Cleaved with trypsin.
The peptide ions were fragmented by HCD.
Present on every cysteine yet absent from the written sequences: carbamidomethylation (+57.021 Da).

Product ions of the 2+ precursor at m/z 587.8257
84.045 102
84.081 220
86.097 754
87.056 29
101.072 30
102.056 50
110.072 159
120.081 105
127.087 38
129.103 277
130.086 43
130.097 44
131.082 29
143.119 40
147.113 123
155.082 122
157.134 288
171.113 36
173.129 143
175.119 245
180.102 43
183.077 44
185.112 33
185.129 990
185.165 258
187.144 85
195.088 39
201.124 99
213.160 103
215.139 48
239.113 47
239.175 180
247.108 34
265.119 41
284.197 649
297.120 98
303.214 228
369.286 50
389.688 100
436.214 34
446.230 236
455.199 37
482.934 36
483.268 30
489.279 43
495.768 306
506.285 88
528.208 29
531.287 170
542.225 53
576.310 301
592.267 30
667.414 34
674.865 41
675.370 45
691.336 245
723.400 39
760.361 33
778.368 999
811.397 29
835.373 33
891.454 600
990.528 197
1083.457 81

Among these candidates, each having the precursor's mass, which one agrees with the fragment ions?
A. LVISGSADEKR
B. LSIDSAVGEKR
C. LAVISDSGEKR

Choose C, LAVISDSGEKR. The number of matched b and y ions is 4 for A, 5 for B and 14 for C.

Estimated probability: 99%
Assignments:
ion	m/z
y7	778.368
b2	185.129
immonium L/I	86.097
b3	284.197
y8	891.454
y9^2	495.768
y5	576.310
a2	157.134
int VI-CO	185.165
y6	691.336
y1	175.119
y8^2	446.230
y2	303.214
immonium K-NH3	84.081
y9	990.528
y10^2	531.287
int IS-CO	173.129
int VI	213.160
immonium E-H2O	84.045
y7^2	389.688
int IS	201.124
immonium E	102.056
y4	489.279
int AV-CO	143.119
int AV	171.113
y7-H2O	760.361